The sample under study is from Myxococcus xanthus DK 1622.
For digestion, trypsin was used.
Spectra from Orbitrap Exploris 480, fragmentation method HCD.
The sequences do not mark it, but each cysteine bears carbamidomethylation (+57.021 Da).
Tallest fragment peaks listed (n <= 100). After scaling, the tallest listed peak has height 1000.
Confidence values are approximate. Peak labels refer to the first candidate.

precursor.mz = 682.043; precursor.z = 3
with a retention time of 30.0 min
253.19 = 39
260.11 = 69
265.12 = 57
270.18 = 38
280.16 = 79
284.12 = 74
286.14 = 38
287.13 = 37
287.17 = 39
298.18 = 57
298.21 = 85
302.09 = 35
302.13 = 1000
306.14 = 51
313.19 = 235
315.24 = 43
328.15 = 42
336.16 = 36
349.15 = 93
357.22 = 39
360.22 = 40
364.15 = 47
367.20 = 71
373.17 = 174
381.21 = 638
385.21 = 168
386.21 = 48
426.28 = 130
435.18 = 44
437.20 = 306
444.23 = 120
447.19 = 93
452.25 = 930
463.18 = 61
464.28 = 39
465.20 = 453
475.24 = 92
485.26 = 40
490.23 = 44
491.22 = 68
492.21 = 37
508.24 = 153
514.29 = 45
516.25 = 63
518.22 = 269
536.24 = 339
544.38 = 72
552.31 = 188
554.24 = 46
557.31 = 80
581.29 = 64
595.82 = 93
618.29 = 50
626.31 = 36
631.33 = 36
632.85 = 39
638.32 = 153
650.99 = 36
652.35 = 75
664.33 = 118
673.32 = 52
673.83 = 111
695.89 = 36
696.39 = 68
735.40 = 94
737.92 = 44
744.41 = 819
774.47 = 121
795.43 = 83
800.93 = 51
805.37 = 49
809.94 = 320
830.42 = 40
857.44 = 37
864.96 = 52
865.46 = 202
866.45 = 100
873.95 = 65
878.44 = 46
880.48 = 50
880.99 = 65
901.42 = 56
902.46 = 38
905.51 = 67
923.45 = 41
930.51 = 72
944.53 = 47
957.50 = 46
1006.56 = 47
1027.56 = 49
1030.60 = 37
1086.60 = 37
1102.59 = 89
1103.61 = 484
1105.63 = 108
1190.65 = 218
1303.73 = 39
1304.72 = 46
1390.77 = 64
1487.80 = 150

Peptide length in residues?
Peptide length = 19 residues.

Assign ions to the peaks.
544.38 y5; 774.47 y7; 905.51 y8; 1006.56 y9; 1103.61 y10; 552.31 y10++; 1190.65 y11; 595.82 y11++; 1303.73 y12; 1390.77 y13; 695.89 y13++; 1487.80 y14; 744.41 y14++; 809.94 y15++; 873.95 y16++; 930.51 y17++; 298.21 b3; 426.28 b4; 557.31 b5; 1086.60 y10-NH3; 735.40 y14-H2O++; 800.93 y15-H2O++; 864.96 y16-H2O++; 865.46 y16-NH3++; 957.50 y18-NH3++; 280.16 int. PSL-H2O; 286.14 int. SPT; 298.18 int. PSL; 313.19 int. AIQ; 385.21 int. PSLS; 444.23 int. AIQM

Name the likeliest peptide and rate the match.
- IAIQMPSLSPTMTEGKIVK - 99%

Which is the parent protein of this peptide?
Acetyltransferase component of pyruvate dehydrogenase complex (pdhC, Q1D8Y6), residues 125 to 143.